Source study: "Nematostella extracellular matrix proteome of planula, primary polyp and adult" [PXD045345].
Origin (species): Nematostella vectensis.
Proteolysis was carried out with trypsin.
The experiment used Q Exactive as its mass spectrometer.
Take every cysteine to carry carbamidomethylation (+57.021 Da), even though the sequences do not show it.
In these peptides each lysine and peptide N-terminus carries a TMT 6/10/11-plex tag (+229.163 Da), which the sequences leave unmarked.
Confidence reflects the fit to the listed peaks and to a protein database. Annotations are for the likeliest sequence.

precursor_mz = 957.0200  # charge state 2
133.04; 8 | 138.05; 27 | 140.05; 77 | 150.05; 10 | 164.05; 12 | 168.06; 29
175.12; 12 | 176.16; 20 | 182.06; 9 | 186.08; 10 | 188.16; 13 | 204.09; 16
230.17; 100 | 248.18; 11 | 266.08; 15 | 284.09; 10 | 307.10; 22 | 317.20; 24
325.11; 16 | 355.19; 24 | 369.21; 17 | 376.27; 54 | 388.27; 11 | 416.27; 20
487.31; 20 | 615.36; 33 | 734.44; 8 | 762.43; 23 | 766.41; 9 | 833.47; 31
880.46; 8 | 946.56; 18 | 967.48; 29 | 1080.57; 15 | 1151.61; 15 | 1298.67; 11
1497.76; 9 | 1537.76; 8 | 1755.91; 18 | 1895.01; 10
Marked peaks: 376.27 (y1), 766.41 (y5), 880.46 (y6), 967.48 (y7), 1080.57 (y8), 1151.61 (y9), 1298.67 (y10), 1497.76 (y12), 317.20 (b1), 416.27 (b2), 487.31 (b3), 615.36 (b4), 762.43 (b5), 833.47 (b6), 946.56 (b7), 1537.76 (b13), 388.27 (a2), 734.44 (a5), 230.17 (cleaved tag)
Ranking:
1) SVAQFAISNSSTDK [very high, 99%]
Mods: only the fixed ones | Chemical formula: C77[13C]8H139N19[15N]2O28 | Mass error: -2.8 ppm | Explained intensity: 54% | Species: Nematostella vectensis | Measured neutral mass: 1912.025 Da | Residues whose order the peaks leave open: S10-D13